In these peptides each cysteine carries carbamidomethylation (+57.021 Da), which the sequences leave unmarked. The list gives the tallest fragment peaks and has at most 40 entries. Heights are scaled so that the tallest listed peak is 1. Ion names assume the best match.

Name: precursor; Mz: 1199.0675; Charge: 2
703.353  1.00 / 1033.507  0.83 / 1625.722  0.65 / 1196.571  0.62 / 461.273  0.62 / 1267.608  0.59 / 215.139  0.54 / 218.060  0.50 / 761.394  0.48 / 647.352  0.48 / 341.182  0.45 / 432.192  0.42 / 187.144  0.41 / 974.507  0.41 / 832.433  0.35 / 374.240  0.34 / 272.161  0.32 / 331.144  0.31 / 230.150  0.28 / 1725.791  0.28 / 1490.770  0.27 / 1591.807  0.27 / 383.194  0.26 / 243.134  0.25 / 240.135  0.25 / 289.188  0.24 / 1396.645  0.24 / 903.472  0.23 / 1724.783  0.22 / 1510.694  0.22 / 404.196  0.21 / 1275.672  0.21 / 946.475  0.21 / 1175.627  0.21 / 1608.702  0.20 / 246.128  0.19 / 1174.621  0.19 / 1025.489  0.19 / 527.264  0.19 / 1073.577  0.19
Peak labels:
187.144,a(2)
215.139,b(2)
218.060,internal-GC
272.161,b(3)
331.144,internal-LGC
374.240,y(3)
404.196,a(4)
432.192,b(4)
461.273,y(4)
527.264,b(5)-H2O
647.352,y(5)
761.394,y(6)
832.433,y(7)
946.475,y(8)
1033.507,y(9)
1196.571,y(10)
1267.608,y(11)
1396.645,y(12)
1510.694,y(13)
1608.702,y(14)-NH3
1625.722,y(14)
1724.783,y(15)
1725.791,y(15) 13C
Potential peptides:
  TLGCIQVDNEAYSNANWSNIK [90%]
Mass error: +5.7 ppm
Cleavages seen: 16 of 20
Order not shown by the fragments: T1-L2, I5-Q6, N19-K21

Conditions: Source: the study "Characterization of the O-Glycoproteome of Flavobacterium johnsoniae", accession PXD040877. The sample was taken from Flavobacterium johnsoniae UW101. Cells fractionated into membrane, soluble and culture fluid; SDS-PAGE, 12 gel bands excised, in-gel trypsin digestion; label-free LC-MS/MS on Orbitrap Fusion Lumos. Conditions of this sample: strain: UW101; extract: SDS-PAGE gel bands, trypsin digest. Enzyme used for proteolysis: trypsin. Spectrometer: Orbitrap Fusion Lumos.